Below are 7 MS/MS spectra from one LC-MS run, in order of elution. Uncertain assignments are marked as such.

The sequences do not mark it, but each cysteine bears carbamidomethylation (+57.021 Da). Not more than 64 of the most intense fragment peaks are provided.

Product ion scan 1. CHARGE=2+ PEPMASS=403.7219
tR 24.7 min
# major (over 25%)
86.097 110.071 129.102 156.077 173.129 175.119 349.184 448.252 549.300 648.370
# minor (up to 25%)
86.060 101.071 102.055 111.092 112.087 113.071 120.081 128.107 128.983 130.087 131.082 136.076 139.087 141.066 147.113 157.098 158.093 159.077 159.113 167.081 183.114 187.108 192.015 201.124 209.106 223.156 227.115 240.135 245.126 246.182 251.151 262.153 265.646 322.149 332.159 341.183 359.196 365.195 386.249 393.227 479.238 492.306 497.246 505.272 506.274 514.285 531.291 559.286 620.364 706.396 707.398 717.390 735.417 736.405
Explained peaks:
y1: 175.119
y2: 262.153
y3: 349.184
y4: 448.252
y5: 549.300
y6: 648.370
b2: 159.077
b4: 359.196
y1-NH3: 158.093
y2-NH3: 245.126
y3-NH3: 332.159
y5-H2O: 531.291
y7-H2O: 717.390
b2-H2O: 141.066
b3-H2O: 240.135
b4-H2O: 341.183
a2: 131.082
immonium R-NH3: 112.087
Possible peptides:
#1 ASVTVSSR [0.98]
Modified residues: none
Chemical formula: C32H59N11O13
Matched intensity: 36%
Bond coverage: 6 of 7
Measured neutral mass: 805.429 Da

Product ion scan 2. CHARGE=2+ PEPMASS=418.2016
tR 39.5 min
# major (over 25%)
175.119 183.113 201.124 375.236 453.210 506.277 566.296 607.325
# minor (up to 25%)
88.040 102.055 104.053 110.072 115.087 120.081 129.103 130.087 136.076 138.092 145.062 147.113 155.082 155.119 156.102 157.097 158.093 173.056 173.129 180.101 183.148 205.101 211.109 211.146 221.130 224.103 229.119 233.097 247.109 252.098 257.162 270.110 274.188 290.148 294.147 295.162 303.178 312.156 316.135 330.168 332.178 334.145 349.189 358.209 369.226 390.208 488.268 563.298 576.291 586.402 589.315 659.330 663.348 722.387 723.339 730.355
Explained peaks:
y1: 175.119
y2: 290.148
y3: 453.210
y4: 566.296
y5: 663.348
y5^2+: 332.178
b2: 173.056
b3: 270.110
y1-NH3: 158.093
b3-H2O: 252.098
a1: 88.040
a2: 145.062
immonium Y: 136.076
Possible peptides:
#1 DGPLYDR [0.80]
#2 other [0.20]
Measured neutral mass: 834.389 Da

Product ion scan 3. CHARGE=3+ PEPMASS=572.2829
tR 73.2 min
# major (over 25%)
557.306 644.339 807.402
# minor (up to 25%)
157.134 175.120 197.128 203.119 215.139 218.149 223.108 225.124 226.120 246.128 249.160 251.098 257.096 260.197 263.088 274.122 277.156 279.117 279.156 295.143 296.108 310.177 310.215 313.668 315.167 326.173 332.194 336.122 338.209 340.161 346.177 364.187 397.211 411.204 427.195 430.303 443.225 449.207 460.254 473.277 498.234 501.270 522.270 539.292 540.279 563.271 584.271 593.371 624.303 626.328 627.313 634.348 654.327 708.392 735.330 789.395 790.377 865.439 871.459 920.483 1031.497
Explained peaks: -
Possible peptides: unassigned
Measured neutral mass: 1713.827 Da

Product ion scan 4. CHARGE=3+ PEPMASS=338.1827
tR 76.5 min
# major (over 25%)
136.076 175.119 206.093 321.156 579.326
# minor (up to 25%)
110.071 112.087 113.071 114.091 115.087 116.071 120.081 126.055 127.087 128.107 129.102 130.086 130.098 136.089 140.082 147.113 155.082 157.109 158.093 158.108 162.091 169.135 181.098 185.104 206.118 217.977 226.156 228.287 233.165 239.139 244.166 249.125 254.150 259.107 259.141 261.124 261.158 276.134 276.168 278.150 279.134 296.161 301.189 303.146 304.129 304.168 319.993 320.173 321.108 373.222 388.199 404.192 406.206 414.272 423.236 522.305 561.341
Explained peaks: -
Possible peptides: no reliable match
Measured neutral mass: 1011.526 Da

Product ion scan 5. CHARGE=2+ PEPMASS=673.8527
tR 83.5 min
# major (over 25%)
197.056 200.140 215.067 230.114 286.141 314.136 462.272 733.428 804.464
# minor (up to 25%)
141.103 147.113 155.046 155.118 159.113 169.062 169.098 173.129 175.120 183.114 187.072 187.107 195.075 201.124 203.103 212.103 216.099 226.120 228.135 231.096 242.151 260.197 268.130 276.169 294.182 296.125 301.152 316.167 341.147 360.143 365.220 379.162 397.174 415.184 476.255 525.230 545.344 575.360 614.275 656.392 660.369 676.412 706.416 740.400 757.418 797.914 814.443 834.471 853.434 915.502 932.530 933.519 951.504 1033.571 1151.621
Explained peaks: -
Possible peptides: unidentified
Measured neutral mass: 1345.691 Da

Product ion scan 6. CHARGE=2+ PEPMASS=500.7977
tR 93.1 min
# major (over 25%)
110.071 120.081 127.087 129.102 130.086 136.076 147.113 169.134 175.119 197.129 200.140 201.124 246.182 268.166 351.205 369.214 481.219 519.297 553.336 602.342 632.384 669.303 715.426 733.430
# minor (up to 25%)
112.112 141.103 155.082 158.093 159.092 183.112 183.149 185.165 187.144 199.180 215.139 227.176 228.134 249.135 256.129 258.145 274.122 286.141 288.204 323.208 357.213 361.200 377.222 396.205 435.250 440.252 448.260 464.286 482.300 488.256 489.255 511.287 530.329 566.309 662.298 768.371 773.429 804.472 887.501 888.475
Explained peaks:
y1: 147.113
y5: 632.384
y6: 733.430
y8: 887.501
b3: 268.166
b4: 369.214
y1-H2O: 129.102
y1-NH3: 130.086
y6-H2O: 715.426
y7-NH3: 773.429
y8-H2O^2+: 435.250
b4-H2O: 351.205
a2: 183.149
int. PGT: 256.129
Possible peptides:
#1 LPGTRSKNK [0.35]
#2 NGIILQWR selected as M+1 [0.10]
#3 other [0.55]
Another sequence also explains some of the peaks.
Measured neutral mass: 999.581 Da

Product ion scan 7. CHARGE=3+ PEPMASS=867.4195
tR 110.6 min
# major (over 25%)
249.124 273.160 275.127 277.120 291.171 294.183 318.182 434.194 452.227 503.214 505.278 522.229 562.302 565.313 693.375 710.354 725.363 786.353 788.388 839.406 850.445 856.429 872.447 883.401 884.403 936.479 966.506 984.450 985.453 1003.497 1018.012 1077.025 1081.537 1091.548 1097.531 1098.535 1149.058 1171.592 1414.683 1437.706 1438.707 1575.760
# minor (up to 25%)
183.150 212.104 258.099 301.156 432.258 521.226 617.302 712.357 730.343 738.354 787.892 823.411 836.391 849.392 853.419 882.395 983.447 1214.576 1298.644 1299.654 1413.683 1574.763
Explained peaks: -
Possible peptides: no confident match
Measured neutral mass: 2599.237 Da

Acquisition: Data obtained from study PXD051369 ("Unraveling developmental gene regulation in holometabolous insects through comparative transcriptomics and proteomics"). The sample was taken from Bombyx mori. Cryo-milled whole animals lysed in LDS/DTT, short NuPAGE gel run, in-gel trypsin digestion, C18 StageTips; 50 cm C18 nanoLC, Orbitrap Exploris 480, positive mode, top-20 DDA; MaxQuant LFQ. Experimental condition: material: whole animal; time: pupa, day 3 post-pupation; stage: pupa. Proteins were subjected to digestion with trypsin. MS/MS on Orbitrap Exploris 480, fragmentation by HCD.